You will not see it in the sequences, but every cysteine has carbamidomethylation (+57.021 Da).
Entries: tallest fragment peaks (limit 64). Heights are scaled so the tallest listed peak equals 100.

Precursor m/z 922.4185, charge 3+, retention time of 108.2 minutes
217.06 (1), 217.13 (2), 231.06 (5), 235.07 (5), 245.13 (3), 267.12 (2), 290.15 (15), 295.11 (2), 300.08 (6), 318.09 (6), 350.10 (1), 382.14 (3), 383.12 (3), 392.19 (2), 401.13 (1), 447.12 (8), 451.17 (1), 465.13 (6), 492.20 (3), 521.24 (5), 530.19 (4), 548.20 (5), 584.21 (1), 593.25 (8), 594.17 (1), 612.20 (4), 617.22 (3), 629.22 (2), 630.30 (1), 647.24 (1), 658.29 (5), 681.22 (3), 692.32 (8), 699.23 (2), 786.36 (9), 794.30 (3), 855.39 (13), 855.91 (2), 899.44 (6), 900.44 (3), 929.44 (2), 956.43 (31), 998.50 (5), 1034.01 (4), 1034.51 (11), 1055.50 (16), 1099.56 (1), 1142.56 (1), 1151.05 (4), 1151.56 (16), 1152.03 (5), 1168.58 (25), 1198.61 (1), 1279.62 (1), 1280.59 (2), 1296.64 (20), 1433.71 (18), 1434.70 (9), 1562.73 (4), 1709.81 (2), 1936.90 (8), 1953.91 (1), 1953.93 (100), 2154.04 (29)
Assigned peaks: int SM(+15.99)-18 = 217.06, int PF-28 = 217.13, b2 = 231.06, int SM(+15.99) = 235.07, int PF = 245.13, int M(+15.99)F-28 = 267.12, y2 = 290.15, int M(+15.99)F = 295.11, b3-18 = 300.08, b3 = 318.09, int DSM(+15.99) = 350.10, int SM(+15.99)F = 382.14, int PFF = 392.19, b4-64 = 401.13, b4-18 = 447.12, b4 = 465.13, y4 = 492.20, int PFFE = 521.24, b5-64 = 548.20, a5 = 584.21, y5 = 593.25, b5 = 612.20, b6-18 = 681.22, y6 = 692.32, b6 = 699.23, int PFFEHQ = 786.36, b7-18 = 794.30, y7 = 855.39, y8 = 956.43, y17^2+ = 1034.01, y9 = 1055.50, y19-17^2+ = 1142.56, y19^2+ = 1151.05, y10-17 = 1151.56, y10 = 1168.58, y11-17 = 1279.62, y11 = 1296.64, y12 = 1433.71, y14 = 1709.81, y16-17 = 1936.90, y16 = 1953.93, y18 = 2154.04
Likeliest peptide: N(+0.98)DSM(+15.99)FSLPFFEHQLVTYVTSDDR
Estimated probability: 98%
Modified residues: deamidation on N1 and oxidation on M4
Molecular formula: C123H177N29O42S
Theoretical neutral mass: 2764.2327 Da
Mass error: +0.4 ppm
Share of listed intensity explained: 85%
Backbone bonds with an ion: 17 of 22
Neutral mass: 2764.234 Da

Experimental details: Species sampled: Sordaria macrospora. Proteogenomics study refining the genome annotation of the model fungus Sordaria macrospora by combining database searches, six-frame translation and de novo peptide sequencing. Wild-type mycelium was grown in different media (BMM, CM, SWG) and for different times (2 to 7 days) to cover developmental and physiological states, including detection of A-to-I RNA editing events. Conditions of this sample: strain: R19027 (wild type); genotype: wild type; genome: PRJNA391581; material: mycelium; time: 7 days; medium: BMM liquid medium; method: trypsin digestion, pH 8. enzyme=trypsin.